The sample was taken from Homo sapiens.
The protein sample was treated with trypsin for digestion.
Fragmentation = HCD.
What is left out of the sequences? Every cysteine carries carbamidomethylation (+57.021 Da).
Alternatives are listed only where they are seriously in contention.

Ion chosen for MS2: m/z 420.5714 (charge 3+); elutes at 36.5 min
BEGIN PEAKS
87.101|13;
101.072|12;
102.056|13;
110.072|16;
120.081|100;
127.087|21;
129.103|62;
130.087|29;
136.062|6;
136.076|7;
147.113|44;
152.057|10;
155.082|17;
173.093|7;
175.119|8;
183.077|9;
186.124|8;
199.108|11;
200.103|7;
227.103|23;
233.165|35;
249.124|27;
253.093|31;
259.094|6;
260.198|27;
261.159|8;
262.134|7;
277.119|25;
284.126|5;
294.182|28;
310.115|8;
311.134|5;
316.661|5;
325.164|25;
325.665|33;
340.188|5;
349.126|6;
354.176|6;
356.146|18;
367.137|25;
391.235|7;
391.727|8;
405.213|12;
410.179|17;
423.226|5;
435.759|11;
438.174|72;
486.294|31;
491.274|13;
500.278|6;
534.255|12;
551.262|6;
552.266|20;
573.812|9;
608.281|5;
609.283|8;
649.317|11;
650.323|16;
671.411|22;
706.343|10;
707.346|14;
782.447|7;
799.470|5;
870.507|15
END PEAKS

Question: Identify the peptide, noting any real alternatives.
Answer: {"LFEAQGKPELK": "99%"}

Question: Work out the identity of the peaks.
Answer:
147.113	y1
260.198	y2
486.294	y4
671.411	y6
799.470	y7
870.507	y8
435.759	y8(2+)
500.278	y9(2+)
573.812	y10(2+)
261.159	b2
129.103	y1-18
130.087	y1-17
782.447	y7-17
391.235	y7-18(2+)
391.727	y7-17(2+)
491.274	y9-18(2+)
233.165	a2
340.188	internal PEL
101.072	immonium Q
102.056	immonium E
120.081	immonium F
Further peaks fit a co-eluting peptide: DHGGALGPEEFK, 3+, precursor 419.54. Ions: b2 253.093, y2 294.182, b3 310.115, b4 367.137, y3 423.226, b5 438.174, b6 551.262, y4 552.266, b7 608.281, y5 649.317, y6 706.343